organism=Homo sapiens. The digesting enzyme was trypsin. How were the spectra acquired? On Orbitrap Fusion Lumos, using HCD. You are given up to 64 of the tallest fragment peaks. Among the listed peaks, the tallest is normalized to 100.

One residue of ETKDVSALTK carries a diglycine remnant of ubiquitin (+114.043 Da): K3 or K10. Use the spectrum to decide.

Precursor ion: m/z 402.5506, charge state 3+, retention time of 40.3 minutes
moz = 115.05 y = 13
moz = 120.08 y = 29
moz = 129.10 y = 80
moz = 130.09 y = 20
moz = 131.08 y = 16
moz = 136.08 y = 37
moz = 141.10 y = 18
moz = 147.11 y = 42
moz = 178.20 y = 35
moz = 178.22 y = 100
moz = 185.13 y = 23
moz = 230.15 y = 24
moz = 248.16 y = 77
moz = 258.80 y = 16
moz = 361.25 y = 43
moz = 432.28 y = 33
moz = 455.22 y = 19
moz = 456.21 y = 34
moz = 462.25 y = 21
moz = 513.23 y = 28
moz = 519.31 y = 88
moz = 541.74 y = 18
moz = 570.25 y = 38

The peptide is ETK[+114.0429]DVSALTK, with the modification on K3. There is a fit between y2 at 248.16, y3 at 361.25 and y5 at 519.31 and K3, and none between y2 at 248.16, y3 at 361.25 and y5 at 519.31 and K10.

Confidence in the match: 0.99
Peak annotations: y1-H2O = 129.10; y1-NH3 = 130.09; y1 = 147.11; AL internal = 185.13; y2-H2O = 230.15; y2 = 248.16; y3 = 361.25; y4 = 432.28; b3-H2O = 455.22; b3-NH3 = 456.21; y5 = 519.31; b4-H2O = 570.25